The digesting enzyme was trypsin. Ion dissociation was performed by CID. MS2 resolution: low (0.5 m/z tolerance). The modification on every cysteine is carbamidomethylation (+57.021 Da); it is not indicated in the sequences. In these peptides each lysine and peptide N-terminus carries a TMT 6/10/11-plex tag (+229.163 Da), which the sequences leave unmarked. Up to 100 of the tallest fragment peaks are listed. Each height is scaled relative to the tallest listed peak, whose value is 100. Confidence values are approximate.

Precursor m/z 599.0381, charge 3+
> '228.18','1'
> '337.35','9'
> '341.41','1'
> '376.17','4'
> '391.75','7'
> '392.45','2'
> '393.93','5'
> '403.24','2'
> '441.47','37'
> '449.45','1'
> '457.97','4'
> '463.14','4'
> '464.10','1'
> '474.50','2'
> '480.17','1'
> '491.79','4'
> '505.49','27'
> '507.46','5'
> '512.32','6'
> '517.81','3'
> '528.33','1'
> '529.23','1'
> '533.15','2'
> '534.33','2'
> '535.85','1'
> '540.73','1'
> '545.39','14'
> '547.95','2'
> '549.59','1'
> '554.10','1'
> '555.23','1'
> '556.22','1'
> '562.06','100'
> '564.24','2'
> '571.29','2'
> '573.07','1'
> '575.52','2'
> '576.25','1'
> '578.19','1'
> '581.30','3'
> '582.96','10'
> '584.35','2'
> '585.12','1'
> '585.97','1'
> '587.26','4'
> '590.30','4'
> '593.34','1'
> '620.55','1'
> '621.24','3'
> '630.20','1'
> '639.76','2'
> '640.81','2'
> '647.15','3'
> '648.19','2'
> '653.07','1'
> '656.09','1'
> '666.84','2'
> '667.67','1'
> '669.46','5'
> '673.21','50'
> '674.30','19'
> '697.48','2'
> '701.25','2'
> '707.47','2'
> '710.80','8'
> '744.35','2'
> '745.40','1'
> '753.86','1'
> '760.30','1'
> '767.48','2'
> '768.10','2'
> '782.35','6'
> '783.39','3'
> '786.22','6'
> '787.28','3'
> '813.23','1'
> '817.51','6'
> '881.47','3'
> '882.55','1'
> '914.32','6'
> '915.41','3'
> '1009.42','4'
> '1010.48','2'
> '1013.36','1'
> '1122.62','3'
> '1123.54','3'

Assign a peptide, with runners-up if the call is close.
LVNILVQLPLSSNR [99%]

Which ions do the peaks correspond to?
{"y6++": 337.35, "y3": 376.17, "b6++": 441.47, "y4": 463.14, "y4 M+1": 464.10, "b7++": 505.49, "b8++": 562.06, "b10++": 666.84, "b4": 669.46, "y6": 673.21, "y6 M+1": 674.30, "b5": 782.35, "b5 M+1": 783.39, "y7": 786.22, "y7 M+1": 787.28, "b6": 881.47, "b6 M+1": 882.55, "y8": 914.32, "y8 M+1": 915.41, "b7": 1009.42, "b7 M+1": 1010.48, "b8": 1122.62}